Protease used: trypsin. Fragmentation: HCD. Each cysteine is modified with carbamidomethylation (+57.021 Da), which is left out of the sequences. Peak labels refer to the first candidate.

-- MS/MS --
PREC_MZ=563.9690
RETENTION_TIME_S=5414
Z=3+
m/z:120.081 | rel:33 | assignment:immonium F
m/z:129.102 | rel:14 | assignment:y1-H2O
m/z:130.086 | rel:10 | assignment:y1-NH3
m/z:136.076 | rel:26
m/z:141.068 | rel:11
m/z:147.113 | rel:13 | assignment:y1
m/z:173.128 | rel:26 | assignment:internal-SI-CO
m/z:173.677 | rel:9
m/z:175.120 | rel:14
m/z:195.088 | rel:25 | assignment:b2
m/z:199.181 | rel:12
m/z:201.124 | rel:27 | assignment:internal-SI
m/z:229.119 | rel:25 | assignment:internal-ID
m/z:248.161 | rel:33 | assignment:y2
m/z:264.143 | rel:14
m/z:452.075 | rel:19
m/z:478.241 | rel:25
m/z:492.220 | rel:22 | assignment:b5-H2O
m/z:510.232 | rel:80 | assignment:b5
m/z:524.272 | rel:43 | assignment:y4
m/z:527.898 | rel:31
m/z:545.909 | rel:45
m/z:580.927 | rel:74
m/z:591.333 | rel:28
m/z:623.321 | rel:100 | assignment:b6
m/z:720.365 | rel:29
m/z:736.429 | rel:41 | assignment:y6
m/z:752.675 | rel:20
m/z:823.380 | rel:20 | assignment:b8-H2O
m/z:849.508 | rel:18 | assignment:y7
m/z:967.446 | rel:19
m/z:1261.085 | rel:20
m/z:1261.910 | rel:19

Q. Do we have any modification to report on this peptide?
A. Modifications to report: none.

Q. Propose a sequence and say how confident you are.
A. HGSIDLMSLLVEFTK [secure]

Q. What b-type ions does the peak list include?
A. b2, b5 and b6.

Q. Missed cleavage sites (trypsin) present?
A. Missed cleavages: none.

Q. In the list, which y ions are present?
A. y1, y2, y4, y6 and y7.